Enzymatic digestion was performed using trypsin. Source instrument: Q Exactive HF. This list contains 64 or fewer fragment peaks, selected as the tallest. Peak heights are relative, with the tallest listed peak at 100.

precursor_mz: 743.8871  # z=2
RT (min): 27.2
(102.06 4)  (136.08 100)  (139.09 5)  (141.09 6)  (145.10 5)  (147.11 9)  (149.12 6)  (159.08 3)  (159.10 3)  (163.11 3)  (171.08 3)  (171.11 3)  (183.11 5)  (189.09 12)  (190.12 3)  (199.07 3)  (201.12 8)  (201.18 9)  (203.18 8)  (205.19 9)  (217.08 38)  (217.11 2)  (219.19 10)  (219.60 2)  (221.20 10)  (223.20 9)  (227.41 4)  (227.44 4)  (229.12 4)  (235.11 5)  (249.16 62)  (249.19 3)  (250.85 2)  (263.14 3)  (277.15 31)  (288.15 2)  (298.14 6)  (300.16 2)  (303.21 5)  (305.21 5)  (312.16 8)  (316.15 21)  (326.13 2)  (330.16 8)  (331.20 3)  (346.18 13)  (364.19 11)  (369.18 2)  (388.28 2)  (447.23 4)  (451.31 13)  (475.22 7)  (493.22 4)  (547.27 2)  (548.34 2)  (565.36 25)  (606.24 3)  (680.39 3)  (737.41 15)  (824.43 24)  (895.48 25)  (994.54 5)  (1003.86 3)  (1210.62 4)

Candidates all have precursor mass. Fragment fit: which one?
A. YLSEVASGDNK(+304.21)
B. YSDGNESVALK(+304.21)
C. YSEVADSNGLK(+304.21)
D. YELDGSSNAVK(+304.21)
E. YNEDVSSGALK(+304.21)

YLSEVASGDNK(+304.21), labeled A. b and y ion matches: 11 for A, 1 for B, 1 for C, 1 for D and 1 for E.

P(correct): 99%
Peak assignments: 451.31 (y1); 565.36 (y2); 680.39 (y3); 737.41 (y4); 824.43 (y5); 895.48 (y6); 994.54 (y7); 1210.62 (y9); 277.15 (b2); 364.19 (b3); 493.22 (b4); 548.34 (y2-NH3); 346.18 (b3-H2O); 475.22 (b4-H2O); 249.16 (a2); 159.08 (internal-AS); 171.11 (internal-VA); 183.11 (internal-LS-H2O); 189.09 (internal-SE-CO); 199.07 (internal-SE-H2O); 201.12 (internal-LS); 217.08 (internal-SE); 229.12 (internal-EV); 298.14 (internal-SEV-H2O); 300.16 (internal-EVA); 312.16 (internal-LSE-H2O); 316.15 (internal-SEV); 330.16 (internal-LSE); 102.06 (imm(E)); 136.08 (imm(Y))